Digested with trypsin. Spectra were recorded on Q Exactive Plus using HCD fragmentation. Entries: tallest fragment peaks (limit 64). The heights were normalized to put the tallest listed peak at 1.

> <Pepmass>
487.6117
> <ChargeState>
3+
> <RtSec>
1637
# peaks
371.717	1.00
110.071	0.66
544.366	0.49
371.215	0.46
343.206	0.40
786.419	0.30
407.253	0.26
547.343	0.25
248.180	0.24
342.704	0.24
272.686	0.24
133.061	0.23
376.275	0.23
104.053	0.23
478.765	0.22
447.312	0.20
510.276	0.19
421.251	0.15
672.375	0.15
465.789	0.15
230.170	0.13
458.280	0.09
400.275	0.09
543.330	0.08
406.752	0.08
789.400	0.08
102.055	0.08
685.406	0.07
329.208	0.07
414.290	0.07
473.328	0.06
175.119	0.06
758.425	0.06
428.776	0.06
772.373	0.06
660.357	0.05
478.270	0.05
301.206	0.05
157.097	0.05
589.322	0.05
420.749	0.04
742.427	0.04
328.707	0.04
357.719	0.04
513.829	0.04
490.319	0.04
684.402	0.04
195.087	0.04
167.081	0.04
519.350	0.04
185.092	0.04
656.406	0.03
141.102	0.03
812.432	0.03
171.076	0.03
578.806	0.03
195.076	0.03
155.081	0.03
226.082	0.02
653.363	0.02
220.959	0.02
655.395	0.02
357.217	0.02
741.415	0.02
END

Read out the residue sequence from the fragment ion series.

Precursor record: m/z 487.6117 | charge 3+ | neutral mass 1459.813 Da.

y series, C-terminal end first, starting from the mass of water plus a proton (19.018):
y1 376.275: +357.257 = K(+229.16)
y2 447.312: +71.037 = A
y3 544.366: +97.054 = P
Last y -> MH+ (whole peptide): 916.45 = unidentified residues

b series, read from the N-terminus, starting from a proton (1.007):
b1 301.206: +300.199 = A with the terminal +229.16
b2 414.290: +113.084 = L/I
b3 543.330: +129.040 = E
b4 672.375: +129.045 = E
b5 786.419: +114.044 = N

Joining the ladders at b 786.419 and y 544.366: 131.04 = M

Matched peptide: [TMT6plex]-ALEENMPAK[TMT6plex]. Calculated mass: 1459.811 Da. The mass differences alone cannot distinguish L from I.

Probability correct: 99%
Marked peaks: 102.055 = imm(E), 104.053 = imm(M), 230.170 = tag ion, 272.686 = y3^2+, 301.206 = b1, 376.275 = y1, 414.290 = b2, 447.312 = y2, 543.330 = b3, 544.366 = y3, 672.375 = b4, 758.425 = a5, 786.419 = b5